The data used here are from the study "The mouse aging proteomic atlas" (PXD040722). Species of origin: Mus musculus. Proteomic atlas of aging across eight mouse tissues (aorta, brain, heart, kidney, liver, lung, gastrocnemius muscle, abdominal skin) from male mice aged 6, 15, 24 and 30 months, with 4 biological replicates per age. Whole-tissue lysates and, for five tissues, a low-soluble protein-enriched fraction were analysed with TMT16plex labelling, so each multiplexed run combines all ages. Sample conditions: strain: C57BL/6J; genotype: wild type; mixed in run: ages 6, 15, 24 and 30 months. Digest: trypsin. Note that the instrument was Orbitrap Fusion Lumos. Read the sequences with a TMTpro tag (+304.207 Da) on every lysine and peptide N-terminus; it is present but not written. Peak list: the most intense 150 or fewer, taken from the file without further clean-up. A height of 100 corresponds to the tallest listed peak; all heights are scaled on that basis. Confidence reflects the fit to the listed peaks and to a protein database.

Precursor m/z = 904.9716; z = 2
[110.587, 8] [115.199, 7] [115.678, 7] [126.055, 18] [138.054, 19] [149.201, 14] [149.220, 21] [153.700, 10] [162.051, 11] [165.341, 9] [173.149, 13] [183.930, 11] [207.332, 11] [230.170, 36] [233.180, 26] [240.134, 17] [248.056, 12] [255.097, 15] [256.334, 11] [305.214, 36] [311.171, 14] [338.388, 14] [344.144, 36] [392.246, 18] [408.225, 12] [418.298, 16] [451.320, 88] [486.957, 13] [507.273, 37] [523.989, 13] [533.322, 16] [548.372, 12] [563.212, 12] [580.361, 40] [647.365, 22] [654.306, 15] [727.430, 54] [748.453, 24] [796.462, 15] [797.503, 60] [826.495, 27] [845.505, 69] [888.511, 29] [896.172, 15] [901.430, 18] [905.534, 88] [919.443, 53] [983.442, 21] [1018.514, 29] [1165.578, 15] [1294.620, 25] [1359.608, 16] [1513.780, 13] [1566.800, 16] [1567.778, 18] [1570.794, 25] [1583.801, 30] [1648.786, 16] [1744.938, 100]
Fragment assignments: 451.320 [y1+], 580.361 [y2+], 727.430 [y3+], 826.495 [y4+], 392.246 [b1+], 507.273 [b2+], 654.306 [b3+], 983.442 [b6+], 919.443 [b6-CH4SO+], 1018.514 [b7-CH4SO+], 1165.578 [b8-CH4SO+], 1294.620 [b9-CH4SO+], 305.214 [cleaved tag]
Matches:
* SDM[Oxidation]NSQVFEK - near certain, 99%
Intensity explained: 31%; Protein match: Transport and Golgi organization protein 1 homolog (Mia3, Q8BI84); Observed mass: 1807.929 Da